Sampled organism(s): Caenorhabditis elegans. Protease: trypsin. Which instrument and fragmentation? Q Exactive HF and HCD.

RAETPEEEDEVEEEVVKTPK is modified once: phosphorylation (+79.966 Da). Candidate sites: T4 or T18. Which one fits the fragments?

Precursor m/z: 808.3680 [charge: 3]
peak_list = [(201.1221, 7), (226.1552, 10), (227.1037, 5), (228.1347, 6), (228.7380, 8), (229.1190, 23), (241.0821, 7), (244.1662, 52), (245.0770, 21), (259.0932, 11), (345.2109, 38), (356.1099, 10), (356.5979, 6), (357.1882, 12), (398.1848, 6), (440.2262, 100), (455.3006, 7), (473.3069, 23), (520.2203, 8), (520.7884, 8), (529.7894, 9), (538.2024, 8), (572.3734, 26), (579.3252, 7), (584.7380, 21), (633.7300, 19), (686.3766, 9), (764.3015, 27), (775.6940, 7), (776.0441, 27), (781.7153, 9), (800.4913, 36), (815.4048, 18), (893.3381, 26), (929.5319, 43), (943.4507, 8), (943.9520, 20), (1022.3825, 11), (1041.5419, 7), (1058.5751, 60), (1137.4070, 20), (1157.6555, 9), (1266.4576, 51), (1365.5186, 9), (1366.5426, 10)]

The site is T4: RAET[Phospho]PEEEDEVEEEVVKTPK. The fragment evidence, y8 at 929.5319, y9 at 1058.5751 and b10 at 1266.4576, agrees with T4 but not with T18.

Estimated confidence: near certain
Annotated peaks:
ion	m/z
int(EV-CO)	201.12
y2-H2O	226.16
int(PE)	227.10
int(EV)	229.12
int(EE-H2O)	241.08
y2	244.17
int(ED)	245.08
int(EE)	259.09
y3	345.21
b3	357.19
b7-H3PO4^2	398.18
b4-H3PO4	440.23
y4-H2O	455.30
y4	473.31
b9-H3PO4^2	520.22
y9-H2O^2	520.79
y9^2	529.79
b4	538.20
y5	572.37
y10^2	579.33
b10-H3PO4^2	584.74
b10^2	633.73
b6	764.30
y7	800.49
b7	893.34
y8	929.53
y16^2	943.45
b8	1022.38
y9-NH3	1041.54
y9	1058.58
b9	1137.41
y10	1157.66
b10	1266.46
b11	1365.52